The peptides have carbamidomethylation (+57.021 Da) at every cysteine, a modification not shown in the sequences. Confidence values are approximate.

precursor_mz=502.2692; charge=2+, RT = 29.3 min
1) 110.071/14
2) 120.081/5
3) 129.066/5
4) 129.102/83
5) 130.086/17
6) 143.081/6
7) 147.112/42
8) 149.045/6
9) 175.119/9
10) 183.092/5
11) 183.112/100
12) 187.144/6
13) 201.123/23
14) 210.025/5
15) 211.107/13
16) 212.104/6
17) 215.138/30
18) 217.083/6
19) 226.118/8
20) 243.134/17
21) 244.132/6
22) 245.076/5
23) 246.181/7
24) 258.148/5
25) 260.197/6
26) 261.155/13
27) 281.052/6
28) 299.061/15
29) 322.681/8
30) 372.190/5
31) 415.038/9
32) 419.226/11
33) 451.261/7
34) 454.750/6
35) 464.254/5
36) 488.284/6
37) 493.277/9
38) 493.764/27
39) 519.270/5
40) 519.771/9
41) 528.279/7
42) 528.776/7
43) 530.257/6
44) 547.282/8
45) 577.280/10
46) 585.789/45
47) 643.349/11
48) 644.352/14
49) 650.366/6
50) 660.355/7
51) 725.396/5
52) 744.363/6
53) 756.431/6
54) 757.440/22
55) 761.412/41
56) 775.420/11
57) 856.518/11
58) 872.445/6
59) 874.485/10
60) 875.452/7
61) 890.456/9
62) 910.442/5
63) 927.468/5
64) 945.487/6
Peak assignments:
y1-18: 129.102
y1-17: 130.086
y1: 147.112
y2-17: 201.123
a2: 215.138
b2: 243.134
y4: 419.226
prec-17^2: 493.764
y5-17: 530.257
y5: 547.282
y7: 761.412
y8-18: 872.445
y8: 890.456
Peptide call: IETLQSNAK
Assignment confidence: likely
Alternatives: LETLQSQGK (unlikely)
Neutral mass: 1002.524 Da

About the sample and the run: The sample was obtained from Cricetulus griseus. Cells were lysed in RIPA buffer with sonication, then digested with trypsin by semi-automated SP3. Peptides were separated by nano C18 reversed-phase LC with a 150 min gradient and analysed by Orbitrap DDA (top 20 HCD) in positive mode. Conditions of this sample: strain: CHO-K1 (monoclonal antibody producing); material: cells; medium: SFM-II; treatment: temperature shift to 31 °C. The proteins were cleaved with trypsin. The instrument in this experiment was Orbitrap Eclipse; ions were fragmented by HCD.